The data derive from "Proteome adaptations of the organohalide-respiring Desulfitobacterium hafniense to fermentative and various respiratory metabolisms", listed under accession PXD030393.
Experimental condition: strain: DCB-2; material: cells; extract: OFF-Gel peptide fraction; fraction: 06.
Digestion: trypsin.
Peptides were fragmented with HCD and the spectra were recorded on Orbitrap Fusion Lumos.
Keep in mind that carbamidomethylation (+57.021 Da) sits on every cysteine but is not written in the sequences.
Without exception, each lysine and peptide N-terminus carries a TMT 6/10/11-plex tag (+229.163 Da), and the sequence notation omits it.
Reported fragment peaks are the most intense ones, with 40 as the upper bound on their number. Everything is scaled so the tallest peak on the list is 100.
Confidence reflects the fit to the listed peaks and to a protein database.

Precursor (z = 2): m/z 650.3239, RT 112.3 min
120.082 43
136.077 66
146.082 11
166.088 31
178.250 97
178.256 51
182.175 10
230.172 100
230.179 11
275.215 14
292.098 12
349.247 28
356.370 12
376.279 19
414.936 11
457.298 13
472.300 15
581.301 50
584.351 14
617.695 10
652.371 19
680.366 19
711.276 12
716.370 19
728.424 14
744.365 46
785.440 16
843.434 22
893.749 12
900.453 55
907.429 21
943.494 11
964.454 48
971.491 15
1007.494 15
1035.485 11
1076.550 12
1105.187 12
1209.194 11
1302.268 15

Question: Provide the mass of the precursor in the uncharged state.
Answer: A neutral mass of 1298.633 Da follows from (m/z − 1.00728) × 2.

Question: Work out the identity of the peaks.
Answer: {"y1 +F": 166.088, "b3 +FM[Oxidation]G": 581.301, "b4 +Y": 744.365, "b5 +Y": 907.429, "b6 +G": 964.454, "b7 +A": 1035.485, "b4-CH4SO": 680.366, "b5-CH4SO": 843.434, "b6-CH4SO": 900.453, "b7-CH4SO": 971.491, "a1": 349.247, "a4": 716.370, "a7": 1007.494, "immonium F": 120.082, "immonium Y": 136.077, "cleaved tag": 230.172}

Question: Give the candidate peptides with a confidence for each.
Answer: FM[Oxidation]GYYGAVF, 99%

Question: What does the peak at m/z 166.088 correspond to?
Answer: m/z 166.088 = y1; the last residue (F), charge 1+.

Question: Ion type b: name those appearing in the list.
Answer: b3, b4, b5, b6 and b7.

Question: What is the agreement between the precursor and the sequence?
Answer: Compared with the calculated m/z (650.3177), the error amounts to +9.5 ppm.

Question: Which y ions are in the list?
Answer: y1.